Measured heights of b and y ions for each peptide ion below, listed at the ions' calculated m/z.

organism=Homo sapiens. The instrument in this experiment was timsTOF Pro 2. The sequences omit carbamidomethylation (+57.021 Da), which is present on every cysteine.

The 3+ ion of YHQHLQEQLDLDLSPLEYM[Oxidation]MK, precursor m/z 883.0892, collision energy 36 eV
278.153 53 y2
301.130 25 b2
464.219 37 y7^2+
468.720 82 b7^2+
507.735 54 y8^2+
532.749 63 b8^2+
566.247 13 b4
588.252 31 y4
589.291 59 b9^2+
646.805 72 b10^2+
679.331 62 b5
703.347 51 b11^2+
717.295 28 y5
760.860 67 b12^2+
817.402 32 b13^2+
830.379 44 y6
860.918 100 b14^2+
909.444 55 b15^2+
927.431 69 y7
936.432 30 b7
1014.463 25 y8
1030.508 31 b17^2+
1242.574 25 y10
1355.659 26 y11

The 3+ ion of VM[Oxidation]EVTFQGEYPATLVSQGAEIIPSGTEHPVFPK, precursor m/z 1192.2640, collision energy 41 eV
475.222 78 b4
587.355 49 y5
723.338 80 b6
811.433 22 y15^2+
1200.524 100 b10

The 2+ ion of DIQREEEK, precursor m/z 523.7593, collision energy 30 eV
276.155 41 y2
357.177 4 b3
405.198 28 y3
513.278 15 b4
534.241 15 y4
642.321 22 b5
690.342 27 y5
771.363 100 b6
818.400 55 y6
900.406 43 b7